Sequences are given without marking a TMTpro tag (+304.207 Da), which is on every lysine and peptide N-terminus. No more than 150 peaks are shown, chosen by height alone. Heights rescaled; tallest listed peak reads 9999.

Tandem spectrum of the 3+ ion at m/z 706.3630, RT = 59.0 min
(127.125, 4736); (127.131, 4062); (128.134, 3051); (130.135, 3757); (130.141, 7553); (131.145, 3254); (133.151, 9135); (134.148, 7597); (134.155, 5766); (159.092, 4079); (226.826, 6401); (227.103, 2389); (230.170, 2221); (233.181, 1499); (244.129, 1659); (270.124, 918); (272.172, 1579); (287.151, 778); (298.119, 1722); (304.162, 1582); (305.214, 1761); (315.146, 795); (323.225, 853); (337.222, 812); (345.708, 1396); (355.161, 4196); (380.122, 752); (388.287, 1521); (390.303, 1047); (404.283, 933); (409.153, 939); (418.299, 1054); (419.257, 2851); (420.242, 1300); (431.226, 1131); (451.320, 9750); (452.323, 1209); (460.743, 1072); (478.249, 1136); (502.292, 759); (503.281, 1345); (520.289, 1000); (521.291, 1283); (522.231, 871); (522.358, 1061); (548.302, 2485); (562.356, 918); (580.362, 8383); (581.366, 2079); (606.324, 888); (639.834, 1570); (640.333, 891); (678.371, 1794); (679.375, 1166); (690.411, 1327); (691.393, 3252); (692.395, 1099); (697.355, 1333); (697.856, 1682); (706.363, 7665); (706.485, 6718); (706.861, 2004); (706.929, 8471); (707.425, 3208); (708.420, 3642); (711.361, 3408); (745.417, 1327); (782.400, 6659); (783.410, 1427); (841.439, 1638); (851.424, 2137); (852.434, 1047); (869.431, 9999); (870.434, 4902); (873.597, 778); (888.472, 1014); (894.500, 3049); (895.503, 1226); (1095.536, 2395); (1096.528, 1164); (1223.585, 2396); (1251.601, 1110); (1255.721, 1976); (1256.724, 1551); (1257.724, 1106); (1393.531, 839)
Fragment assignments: 869.431 b5, 451.320 y1, 133.151 reporter, 580.362 y2, 706.363 prec^3+, 134.148 reporter, 130.141 reporter, 782.400 b4, 134.155 reporter, 870.434 b5 M+1, 127.125 reporter, 355.161 int PEQ, 159.092 imm. W, 127.131 reporter, 130.135 reporter, 708.420 y3, 711.361 b3, 131.145 reporter, 691.393 y3-NH3, 128.134 reporter, 894.500 y4, 419.257 b1, 548.302 b2, 1223.585 b8, 1095.536 b7, 227.103 int PE, 851.424 b5-H2O, 581.366 y2 M+1, 305.214 tag ion, 841.439 a5, 783.410 b4 M+1, 345.708 y3-H2O^2+, 690.411 y3-H2O, 895.503 y4 M+1, 452.323 y1 M+1, 692.395 y3-NH3 M+1, 852.434 b5-H2O M+1, 562.356 y2-H2O, 315.146 int QW, 287.151 int QW-CO
Possible identities:
1. NT[Formyl]YASPEQWQEK, 0.90
PTMs: formylation on T2 | Elemental formula: C82[13C]14H143N19[15N]4O30 | Explained intensity: 66% | Cleavages seen: 10 of 11 | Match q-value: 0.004 | Neutral mass: 2116.067 Da | Order not fixed by the main ion series: P6-E7

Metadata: The protease used was trypsin. The measurements were made on Orbitrap Fusion Lumos.